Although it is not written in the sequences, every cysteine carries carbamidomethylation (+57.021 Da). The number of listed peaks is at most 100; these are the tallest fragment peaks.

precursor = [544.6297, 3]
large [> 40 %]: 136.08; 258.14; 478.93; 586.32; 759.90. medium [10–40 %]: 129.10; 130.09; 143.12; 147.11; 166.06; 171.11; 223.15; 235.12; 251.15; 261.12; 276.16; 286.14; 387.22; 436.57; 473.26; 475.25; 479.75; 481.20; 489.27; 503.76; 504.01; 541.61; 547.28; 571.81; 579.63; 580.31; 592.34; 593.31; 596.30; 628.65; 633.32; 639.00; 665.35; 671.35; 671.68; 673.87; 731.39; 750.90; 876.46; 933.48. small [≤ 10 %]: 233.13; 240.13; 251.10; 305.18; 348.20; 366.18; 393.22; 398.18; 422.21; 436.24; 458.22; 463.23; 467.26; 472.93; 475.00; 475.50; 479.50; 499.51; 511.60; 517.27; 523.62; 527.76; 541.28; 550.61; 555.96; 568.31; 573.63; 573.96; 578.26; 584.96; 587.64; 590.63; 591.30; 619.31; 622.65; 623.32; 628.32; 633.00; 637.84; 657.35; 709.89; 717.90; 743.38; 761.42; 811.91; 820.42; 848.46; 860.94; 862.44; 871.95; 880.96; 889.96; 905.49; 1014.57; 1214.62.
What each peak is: 129.10 -> y1-H2O | 130.09 -> y1-NH3 | 136.08 -> imm Y | 143.12 -> a2 | 147.11 -> y1 | 171.11 -> b2 | 258.14 -> a3 | 286.14 -> b3 | 305.18 -> y3 | 479.75 -> b9-NH3^2+ | 489.27 -> y5 | 568.31 -> y6-H2O | 586.32 -> y6 | 592.34 -> y12^2+ | 619.31 -> b6 | 657.35 -> y7 | 673.87 -> y13^2+ | 731.39 -> y14^2+ | 750.90 -> y15-H2O^2+ | 759.90 -> y15^2+ | 862.44 -> b8
Call: LGDYGISRLAPPSGTK
Confidence in the match: 99%
Alternative assignments: none close
Modifications: none
Mass error: -0.4 ppm
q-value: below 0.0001
Protein: non-specific serine/threonine protein kinase (LOC113508742, A0A7E5X328)
Taxon: Trichoplusia ni
Precursor neutral mass: 1630.867 Da

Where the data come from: The sample material stems from Trichoplusia ni. Sample details: strain: High Five cells; material: purified recombinant human UBR4/KCMF1/CALM1 complex with copurified insect proteins; extract: HisTrap affinity and size-exclusion purification. Digestion of the proteins employed trypsin. Precursors were fragmented using HCD; instrument: Orbitrap Exploris 480.